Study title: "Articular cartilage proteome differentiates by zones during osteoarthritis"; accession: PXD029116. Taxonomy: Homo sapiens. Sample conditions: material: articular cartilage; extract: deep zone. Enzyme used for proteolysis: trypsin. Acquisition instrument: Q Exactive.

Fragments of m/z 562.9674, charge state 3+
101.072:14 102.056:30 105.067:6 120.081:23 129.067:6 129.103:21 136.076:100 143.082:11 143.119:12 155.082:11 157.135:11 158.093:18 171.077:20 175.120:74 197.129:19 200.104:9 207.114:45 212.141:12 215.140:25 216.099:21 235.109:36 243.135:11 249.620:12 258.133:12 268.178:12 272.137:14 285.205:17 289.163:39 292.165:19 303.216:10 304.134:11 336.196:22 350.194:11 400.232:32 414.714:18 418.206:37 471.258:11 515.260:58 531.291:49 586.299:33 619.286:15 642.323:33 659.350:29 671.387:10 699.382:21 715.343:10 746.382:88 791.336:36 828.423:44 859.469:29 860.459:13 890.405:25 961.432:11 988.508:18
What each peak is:
m/z 175.120: y1
m/z 289.163: y2
m/z 418.206: y3
m/z 531.291: y4
m/z 659.350: y5
m/z 746.382: y6
m/z 859.469: y7
m/z 988.508: y8
m/z 285.205: b2
m/z 400.232: b3
m/z 515.260: b4
m/z 258.133: b4^2
m/z 586.299: b5
m/z 699.382: b6
m/z 350.194: b6^2
m/z 828.423: b7
m/z 414.714: b7^2
m/z 471.258: b8^2
m/z 158.093: y1-NH3
m/z 272.137: y2-NH3
m/z 642.323: y5-NH3
m/z 268.178: b2-NH3
m/z 249.620: b4-NH3^2
m/z 671.387: a6
m/z 215.140: internal LE-CO
m/z 216.099: internal SQ
m/z 243.135: internal LE
m/z 101.072: imm. Q
m/z 102.056: imm. E
Possible identities:
1. KRDN(+0.98)ALELSQLENR - secure
Mods: deamidation on N4
Elemental formula: C69H119N23O26
Theoretical neutral mass: 1685.8697 Da
Mass error: +6.3 ppm
Protein match: Angiopoietin-related protein 2 (ANGPTL2, Q9UKU9)
Position in protein: 148-161
Organism: Homo sapiens
Neutral mass: 1685.880 Da